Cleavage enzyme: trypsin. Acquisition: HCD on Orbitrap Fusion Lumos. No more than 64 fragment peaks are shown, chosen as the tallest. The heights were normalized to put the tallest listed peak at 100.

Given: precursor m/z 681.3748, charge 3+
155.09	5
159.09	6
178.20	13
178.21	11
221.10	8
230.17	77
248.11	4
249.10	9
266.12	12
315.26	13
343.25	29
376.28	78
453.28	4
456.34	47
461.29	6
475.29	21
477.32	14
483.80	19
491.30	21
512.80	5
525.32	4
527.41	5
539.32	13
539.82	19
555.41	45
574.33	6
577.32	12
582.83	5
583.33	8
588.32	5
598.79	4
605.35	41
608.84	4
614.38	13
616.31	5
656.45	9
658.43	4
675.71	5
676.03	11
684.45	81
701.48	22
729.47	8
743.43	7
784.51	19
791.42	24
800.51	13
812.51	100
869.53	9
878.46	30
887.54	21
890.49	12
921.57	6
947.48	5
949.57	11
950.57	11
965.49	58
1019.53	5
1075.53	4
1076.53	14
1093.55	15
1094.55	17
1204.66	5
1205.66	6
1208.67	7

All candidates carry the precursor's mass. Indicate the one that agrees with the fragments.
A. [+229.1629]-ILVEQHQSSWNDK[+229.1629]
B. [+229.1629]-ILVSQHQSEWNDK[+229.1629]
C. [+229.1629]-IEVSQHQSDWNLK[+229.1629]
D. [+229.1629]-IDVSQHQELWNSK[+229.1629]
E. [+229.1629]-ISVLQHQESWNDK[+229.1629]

A

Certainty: firm
Annotated peaks:
159.09	imm W
230.17	tag ion
266.12	internal QH
315.26	a1
343.25	b1
376.28	y1
456.34	b2
475.29	b6^2
491.30	y2
527.41	a3
539.32	b7^2
555.41	b3
582.83	b8^2
588.32	y3-NH3
605.35	y3
656.45	a4
684.45	b4
784.51	a5
791.42	y4
812.51	b5
878.46	y5
921.57	a6
947.48	y6-H2O
949.57	b6
950.57	b6 13C
965.49	y6
1075.53	y7-H2O
1076.53	y7-NH3
1093.55	y7
1094.55	y7 13C